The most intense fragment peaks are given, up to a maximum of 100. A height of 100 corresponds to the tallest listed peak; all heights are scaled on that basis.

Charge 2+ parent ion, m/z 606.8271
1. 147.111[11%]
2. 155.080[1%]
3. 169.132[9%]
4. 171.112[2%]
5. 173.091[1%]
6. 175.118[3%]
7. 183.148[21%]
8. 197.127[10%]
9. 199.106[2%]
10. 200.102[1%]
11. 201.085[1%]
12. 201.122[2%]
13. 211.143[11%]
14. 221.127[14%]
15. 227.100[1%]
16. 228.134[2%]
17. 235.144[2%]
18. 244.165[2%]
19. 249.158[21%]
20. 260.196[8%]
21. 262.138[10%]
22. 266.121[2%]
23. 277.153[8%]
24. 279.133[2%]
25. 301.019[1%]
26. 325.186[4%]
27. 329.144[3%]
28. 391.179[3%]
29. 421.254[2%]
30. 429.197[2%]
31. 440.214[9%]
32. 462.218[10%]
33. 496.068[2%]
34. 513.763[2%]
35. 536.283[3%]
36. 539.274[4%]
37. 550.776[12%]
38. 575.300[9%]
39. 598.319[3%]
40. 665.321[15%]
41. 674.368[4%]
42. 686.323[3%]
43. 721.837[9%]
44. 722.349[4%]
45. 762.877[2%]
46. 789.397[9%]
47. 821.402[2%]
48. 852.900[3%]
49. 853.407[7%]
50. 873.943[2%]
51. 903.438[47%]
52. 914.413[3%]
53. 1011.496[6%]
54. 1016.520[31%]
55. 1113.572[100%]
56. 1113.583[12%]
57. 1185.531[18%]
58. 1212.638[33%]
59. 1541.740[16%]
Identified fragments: [(147.111, "y1 +K"), (262.138, "y2 +D"), (391.179, "y3 +E"), (462.218, "y4 +A"), (575.300, "y5 +L"), (674.368, "y6 +V"), (789.397, "y7 +D"), (903.438, "y8 +N"), (1016.520, "y9 +I"), (1113.583, "y10 +P"), (197.127, "b2 +VP"), (539.274, "b5 +IND"), (169.132, "a2"), (1212.638, "p"), (325.186, "int. PIN"), (329.144, "int. NDV"), (429.197, "int. LAED"), (440.214, "int. PIND")]
Best match: VPINDVLAEDK, probability 99%
Modified residues: none | Chemical formula: C53H89N13O19 | Theoretical neutral mass: 1211.6398 Da | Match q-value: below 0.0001 | Precursor neutral mass: 1211.640 Da

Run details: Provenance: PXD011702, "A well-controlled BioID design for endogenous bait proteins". Sample source (organism): Homo sapiens. The sample: strain: HCT116; material: cells; treatment: doxorubicin and biotin; dose: doxorubicin 1 µM; biotin 50 µM; time: 24 h; medium: McCoy's 5A with dialyzed FBS; extract: streptavidin enrichment of biotinylated proteins. The protein sample was treated with trypsin for digestion. The measurements were made on Q Exactive. These are deconvoluted peaks, so an ion of higher charge, the precursor included, can appear at its 1+ m/z.